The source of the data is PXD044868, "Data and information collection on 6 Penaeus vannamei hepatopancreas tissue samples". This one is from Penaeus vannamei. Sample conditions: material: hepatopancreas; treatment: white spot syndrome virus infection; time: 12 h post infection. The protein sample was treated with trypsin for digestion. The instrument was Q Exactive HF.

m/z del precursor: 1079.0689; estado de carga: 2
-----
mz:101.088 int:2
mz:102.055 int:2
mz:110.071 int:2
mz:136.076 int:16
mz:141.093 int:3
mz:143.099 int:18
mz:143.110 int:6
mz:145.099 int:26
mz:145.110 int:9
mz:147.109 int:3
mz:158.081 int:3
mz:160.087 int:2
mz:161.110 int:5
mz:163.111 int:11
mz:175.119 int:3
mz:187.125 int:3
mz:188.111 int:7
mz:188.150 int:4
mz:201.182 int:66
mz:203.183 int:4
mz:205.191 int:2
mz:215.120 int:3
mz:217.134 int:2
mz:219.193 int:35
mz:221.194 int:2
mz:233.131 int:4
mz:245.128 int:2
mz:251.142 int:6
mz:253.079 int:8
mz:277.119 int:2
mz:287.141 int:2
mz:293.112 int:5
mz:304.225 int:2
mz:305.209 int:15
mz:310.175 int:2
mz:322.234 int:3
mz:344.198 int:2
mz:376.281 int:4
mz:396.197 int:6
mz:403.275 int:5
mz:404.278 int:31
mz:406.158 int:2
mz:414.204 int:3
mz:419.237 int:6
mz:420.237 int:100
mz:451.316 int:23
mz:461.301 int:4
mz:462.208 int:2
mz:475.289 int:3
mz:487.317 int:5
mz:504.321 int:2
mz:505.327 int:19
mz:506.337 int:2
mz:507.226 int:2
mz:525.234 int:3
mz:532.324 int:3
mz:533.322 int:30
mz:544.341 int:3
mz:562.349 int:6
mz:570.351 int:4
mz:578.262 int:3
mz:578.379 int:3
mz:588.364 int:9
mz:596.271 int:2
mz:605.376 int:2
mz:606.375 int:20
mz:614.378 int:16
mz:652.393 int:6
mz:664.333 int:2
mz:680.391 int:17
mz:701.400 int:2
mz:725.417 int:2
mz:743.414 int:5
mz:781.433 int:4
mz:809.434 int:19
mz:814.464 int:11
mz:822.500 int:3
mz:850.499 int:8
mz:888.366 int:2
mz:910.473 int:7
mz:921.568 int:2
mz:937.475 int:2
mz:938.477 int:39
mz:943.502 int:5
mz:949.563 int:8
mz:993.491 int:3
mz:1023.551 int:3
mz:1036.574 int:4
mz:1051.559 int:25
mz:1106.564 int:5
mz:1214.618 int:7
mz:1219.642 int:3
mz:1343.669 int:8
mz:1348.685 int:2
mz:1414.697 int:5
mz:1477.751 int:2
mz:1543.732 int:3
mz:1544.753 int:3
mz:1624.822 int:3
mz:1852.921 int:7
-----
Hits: {"[iTRAQ8plex]-DIFEEIYEAEYK[iTRAQ8plex]": "99%"}
Theoretical neutral mass: 2156.1139 Da | Mass error: +4.3 ppm | Matched intensity: 47% | Cleavages seen: 11 of 11 | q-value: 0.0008 | From protein: Isocitrate dehydrogenase [NADP] (C7M84_023456, A0A3R7SZS6) | Residues: 259-270 | Order not fixed by the main ion series: none
Ion assignments: 451.316 = y1 +K[iTRAQ8plex] | 614.378 = y2 +Y | 743.414 = y3 +E | 814.464 = y4 +A | 943.502 = y5 +E | 1106.564 = y6 +Y | 1219.642 = y7 +I | 1348.685 = y8 +E | 1477.751 = y9 +E | 1624.822 = y10 +F | 420.237 = b1 +[iTRAQ8plex]-D | 533.322 = b2 +I | 680.391 = b3 +F | 809.434 = b4 +E | 938.477 = b5 +E | 1051.559 = b6 +I | 1214.618 = b7 +Y | 1343.669 = b8 +E | 1414.697 = b9 +A | 1543.732 = b10 +E | 725.417 = y3-H2O | 505.327 = a2 | 652.393 = a3 | 781.433 = a4 | 277.119 = int. FE | 293.112 = int. YE | 406.158 = int. FEE | 102.055 = imm. E | 136.076 = imm. Y | 305.209 = tag ion